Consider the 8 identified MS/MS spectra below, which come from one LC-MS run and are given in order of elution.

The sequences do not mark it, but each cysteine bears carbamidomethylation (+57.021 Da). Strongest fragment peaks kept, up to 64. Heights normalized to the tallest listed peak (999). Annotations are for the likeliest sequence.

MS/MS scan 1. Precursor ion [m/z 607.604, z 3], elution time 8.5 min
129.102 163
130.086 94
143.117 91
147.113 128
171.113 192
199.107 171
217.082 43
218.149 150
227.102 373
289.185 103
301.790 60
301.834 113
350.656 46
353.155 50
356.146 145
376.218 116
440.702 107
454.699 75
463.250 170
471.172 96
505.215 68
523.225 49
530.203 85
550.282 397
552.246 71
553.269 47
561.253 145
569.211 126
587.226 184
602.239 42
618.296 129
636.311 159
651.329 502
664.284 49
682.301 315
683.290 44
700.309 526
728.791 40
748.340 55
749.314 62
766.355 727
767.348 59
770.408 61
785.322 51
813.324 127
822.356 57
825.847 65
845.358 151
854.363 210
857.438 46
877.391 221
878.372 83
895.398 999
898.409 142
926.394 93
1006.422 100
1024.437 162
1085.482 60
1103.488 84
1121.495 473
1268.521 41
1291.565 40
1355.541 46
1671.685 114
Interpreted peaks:
147.11 → y1 +K
218.15 → y2 +A
289.19 → y3 +A
376.22 → y4 +S
463.25 → y5 +S
550.28 → y6 +S
651.33 → y7 +T
766.36 → y8 +D
895.40 → y9 +E
1024.44 → y10 +E
1121.50 → y11 +P
561.25 → y11²⁺
1268.52 → y12 +M[Oxidation]
825.85 → y16²⁺
854.36 → y17²⁺ +G
171.11 → b2 +LG
553.27 → b6
700.31 → b7 +M[Oxidation]
350.66 → b7²⁺
926.39 → b9 +PE
129.10 → y1-H2O
130.09 → y1-NH3
748.34 → y8-H2O
877.39 → y9-H2O
878.37 → y9-NH3
1006.42 → y10-H2O
1103.49 → y11-H2O
552.25 → y11-H2O²⁺
1291.57 → y13-CH4SO
822.36 → y17-CH4SO²⁺
845.36 → y17-H2O²⁺
636.31 → b7-CH4SO
682.30 → b7-H2O
454.70 → b9-H2O²⁺
143.12 → a2
898.41 → a9
199.11 → int. PE-CO
217.08 → int. DT
227.10 → int. PE
353.16 → int. GTGH
356.15 → int. PEE
471.17 → int. PEED
Interpretation: LGTGHSM[Oxidation]PEEDTSSSAAK (99%)
PTMs: oxidation on M7
Bond coverage: 14 of 17

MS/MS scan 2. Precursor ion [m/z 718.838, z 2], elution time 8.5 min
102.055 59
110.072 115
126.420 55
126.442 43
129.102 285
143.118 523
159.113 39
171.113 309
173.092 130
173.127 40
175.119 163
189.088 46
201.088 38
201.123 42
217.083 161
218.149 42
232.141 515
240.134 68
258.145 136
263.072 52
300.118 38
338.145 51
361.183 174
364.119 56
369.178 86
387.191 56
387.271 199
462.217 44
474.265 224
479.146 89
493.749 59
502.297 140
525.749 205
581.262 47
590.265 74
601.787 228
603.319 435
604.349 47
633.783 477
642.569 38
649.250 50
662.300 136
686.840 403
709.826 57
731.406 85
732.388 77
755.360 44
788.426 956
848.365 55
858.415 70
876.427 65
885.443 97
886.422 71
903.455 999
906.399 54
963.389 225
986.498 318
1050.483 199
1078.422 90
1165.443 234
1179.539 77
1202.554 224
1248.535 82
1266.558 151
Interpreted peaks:
175.12 → y1 +R
361.18 → y3 +GE
474.27 → y4 +I
603.32 → y5 +E
731.41 → y6 +K
189.09 → b2 +TS
709.83 → p-H2O²⁺
102.06 → imm E
Interpretation: TSVEECKEIGER (90%)
PTMs: only the fixed ones
Bond coverage: 6 of 11

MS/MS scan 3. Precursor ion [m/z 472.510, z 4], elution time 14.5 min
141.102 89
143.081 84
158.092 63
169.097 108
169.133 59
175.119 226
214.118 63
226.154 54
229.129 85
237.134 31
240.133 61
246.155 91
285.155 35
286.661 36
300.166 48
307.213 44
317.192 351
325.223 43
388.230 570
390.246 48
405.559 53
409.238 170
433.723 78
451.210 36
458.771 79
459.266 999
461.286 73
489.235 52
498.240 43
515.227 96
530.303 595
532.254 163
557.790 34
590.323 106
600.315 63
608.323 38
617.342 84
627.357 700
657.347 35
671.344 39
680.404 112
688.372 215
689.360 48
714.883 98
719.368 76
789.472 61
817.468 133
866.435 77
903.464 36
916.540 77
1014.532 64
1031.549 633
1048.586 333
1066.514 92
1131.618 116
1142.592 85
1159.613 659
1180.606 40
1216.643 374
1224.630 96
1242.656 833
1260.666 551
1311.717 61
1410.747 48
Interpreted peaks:
175.12 → y1 +R
246.16 → y2 +A
317.19 → y3 +A
388.23 → y4 +A
459.27 → y5 +A
530.30 → y6 +A
627.36 → y7 +P
226.15 → b2 +KP
325.22 → b3 +V
680.40 → b6 +QQV
817.47 → b7 +H
409.24 → b7²⁺
916.54 → b8 +V
458.77 → b8²⁺
1031.55 → b9 +D
1159.61 → b10 +Q
1260.67 → b11 +T
714.88 → b13²⁺ +PA
158.09 → y1-NH3
229.13 → y2-NH3
300.17 → y3-NH3
307.21 → b3-H2O
1014.53 → b9-NH3
1142.59 → b10-NH3
1242.66 → b11-H2O
1410.75 → b13-H2O
789.47 → a7
1131.62 → a10
141.10 → int. PA-CO
143.08 → int. AA
169.10 → int. PA
214.12 → int. AAA
237.13 → int. VH
240.13 → int. PAA
285.16 → int. AAAA
Interpretation: KPVQQVHVDQTPAAAAAR (99%)
PTMs: none
Bond coverage: 14 of 17

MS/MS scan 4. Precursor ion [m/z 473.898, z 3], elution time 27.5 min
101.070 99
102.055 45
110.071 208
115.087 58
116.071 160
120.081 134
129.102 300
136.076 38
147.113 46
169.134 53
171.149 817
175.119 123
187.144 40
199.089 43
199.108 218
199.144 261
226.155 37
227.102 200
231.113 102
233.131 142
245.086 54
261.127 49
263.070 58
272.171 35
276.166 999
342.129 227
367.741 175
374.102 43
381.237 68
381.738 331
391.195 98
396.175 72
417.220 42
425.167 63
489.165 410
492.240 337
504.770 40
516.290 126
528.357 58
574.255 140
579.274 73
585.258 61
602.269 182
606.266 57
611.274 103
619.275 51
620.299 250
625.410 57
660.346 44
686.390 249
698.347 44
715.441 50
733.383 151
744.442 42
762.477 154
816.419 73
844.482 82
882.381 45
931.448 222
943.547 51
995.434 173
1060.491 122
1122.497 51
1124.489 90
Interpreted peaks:
175.12 → y1 +R
276.17 → y2 +T
391.20 → y3 +D
492.24 → y4 +T
620.30 → y5 +Q
733.38 → y6 +L
1124.49 → y9 +EDM[Oxidation]
611.27 → y10²⁺ +P
199.14 → b2 +VV
816.42 → y7-CH4SO
931.45 → y8-CH4SO
1060.49 → y9-CH4SO
579.27 → y10-CH4SO²⁺
602.27 → y10-H2O²⁺
171.15 → a2
342.13 → int. PED
489.17 → int. PEDM[Oxidation]
101.07 → imm Q
102.06 → imm E
Interpretation: VVPEDM[Oxidation]LQTDTR (99%)
PTMs: oxidation on M6
Bond coverage: 8 of 11

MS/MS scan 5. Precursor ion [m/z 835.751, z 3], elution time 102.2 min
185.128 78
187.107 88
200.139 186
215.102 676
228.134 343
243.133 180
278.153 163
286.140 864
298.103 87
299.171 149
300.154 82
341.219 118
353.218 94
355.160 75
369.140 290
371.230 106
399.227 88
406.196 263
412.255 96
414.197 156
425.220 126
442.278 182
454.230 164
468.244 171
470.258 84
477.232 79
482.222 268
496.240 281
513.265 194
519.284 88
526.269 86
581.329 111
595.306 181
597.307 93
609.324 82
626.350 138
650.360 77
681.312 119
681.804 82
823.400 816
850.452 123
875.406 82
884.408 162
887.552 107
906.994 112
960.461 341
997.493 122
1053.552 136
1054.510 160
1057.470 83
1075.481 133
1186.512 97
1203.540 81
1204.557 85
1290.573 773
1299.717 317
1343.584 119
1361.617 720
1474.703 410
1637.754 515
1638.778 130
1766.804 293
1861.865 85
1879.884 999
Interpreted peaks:
278.15 → y2 +MK
425.22 → y3 +F
526.27 → y4 +T
597.31 → y5 +A
823.40 → y7 +PE
960.46 → y8 +H
1075.48 → y9 +D
1203.54 → y10 +Q
1290.57 → y11 +S
1361.62 → y12 +A
681.31 → y12²⁺
1474.70 → y13 +L
1637.75 → y14 +Y
1766.80 → y15 +E
1879.88 → y16 +I
215.10 → b2 +VD
286.14 → b3 +A
399.23 → b4 +L
513.27 → b5 +N
626.35 → b6 +I
355.16 → y6-NH3²⁺
1057.47 → y9-H2O
1186.51 → y10-NH3
1861.87 → y16-H2O
496.24 → b5-NH3
609.32 → b6-NH3
187.11 → a2
371.23 → a4
185.13 → int. AL
200.14 → int. LN-CO
228.13 → int. LN
243.13 → int. IE
299.17 → int. ALN
300.15 → int. DAL
341.22 → int. LNI
406.20 → int. IEY
412.26 → int. ALNI
414.20 → int. DALN
470.26 → int. NIIE
477.23 → int. EYLA
519.28 → int. IIEY
Interpretation: VDALNIIEYLASQDHPEATFMK (99%)
PTMs: none
Bond coverage: 18 of 21

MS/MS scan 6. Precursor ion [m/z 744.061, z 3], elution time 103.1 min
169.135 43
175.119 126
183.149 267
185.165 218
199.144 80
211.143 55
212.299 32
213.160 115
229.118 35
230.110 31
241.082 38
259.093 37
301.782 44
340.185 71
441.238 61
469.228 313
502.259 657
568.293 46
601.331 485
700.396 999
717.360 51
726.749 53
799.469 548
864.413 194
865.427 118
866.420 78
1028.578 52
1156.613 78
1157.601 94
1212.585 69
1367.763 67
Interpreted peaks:
175.12 → y1 +R
502.26 → y4 +PTE
601.33 → y5 +V
700.40 → y6 +V
799.47 → y7 +V
1156.61 → y10 +EEV
213.16 → b2 +LV
864.41 → b7
185.17 → a2
183.15 → int. PI-CO
199.14 → int. VV
211.14 → int. PI
229.12 → int. VE
241.08 → int. EE-H2O
259.09 → int. EE
340.19 → int. PIE
469.23 → int. PIEE
568.29 → int. PIEEV
Interpretation: LVEDFLM[Oxidation]PIEEVVVVPTER (90%)
PTMs: oxidation on M7
Bond coverage: 8 of 18

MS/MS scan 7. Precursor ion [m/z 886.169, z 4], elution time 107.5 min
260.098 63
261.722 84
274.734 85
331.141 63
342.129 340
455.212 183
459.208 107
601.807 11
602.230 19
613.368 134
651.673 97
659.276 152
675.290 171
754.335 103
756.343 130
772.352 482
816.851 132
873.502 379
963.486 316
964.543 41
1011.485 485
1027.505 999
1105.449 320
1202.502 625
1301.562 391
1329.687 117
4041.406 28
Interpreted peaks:
459.21 → y3 +HM[Oxidation]R
675.29 → y5 +SE
1027.51 → y9
342.13 → b3 +DPE
455.21 → b4 +I
659.28 → b6 +M[Oxidation]G
772.35 → b7 +I
1105.45 → b10 +MSD
1202.50 → b11 +P
1301.56 → b12 +V
754.34 → b7-H2O
331.14 → int. MQA
Interpretation: DPEIM[Oxidation]GIMSDPVMQAILQQAQSDPAALSEHM[Oxidation]R (90%)
PTMs: oxidation on M5 and oxidation on M31
Bond coverage: 10 of 31

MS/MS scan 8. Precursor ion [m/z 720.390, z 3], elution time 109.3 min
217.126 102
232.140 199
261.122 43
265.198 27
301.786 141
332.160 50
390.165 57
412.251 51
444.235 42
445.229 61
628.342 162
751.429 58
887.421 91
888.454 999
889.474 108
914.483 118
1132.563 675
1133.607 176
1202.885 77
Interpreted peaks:
232.14 → y2 +GR
628.34 → y6
888.45 → y8 +PY
1132.56 → y10 +PF
412.25 → b4
751.43 → b7 +LPE
914.48 → b8 +Y
261.12 → int. PY
332.16 → int. PYA
390.17 → int. PEY
Interpretation: QLGLLPEYLPFPYALPDGR (90%)
PTMs: none
Bond coverage: 7 of 18

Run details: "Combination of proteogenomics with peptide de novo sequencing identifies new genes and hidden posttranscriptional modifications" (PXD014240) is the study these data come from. The sample was obtained from Sordaria macrospora. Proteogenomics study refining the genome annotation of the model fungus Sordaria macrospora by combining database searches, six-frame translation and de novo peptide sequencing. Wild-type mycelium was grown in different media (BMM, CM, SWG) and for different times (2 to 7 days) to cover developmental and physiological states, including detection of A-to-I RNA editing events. Recorded for this sample: strain: R19027 (wild type); genotype: wild type; genome: PRJNA391581; material: mycelium; time: 7 days; medium: BMM liquid medium; method: trypsin digestion, pH 8. The digest was prepared with trypsin.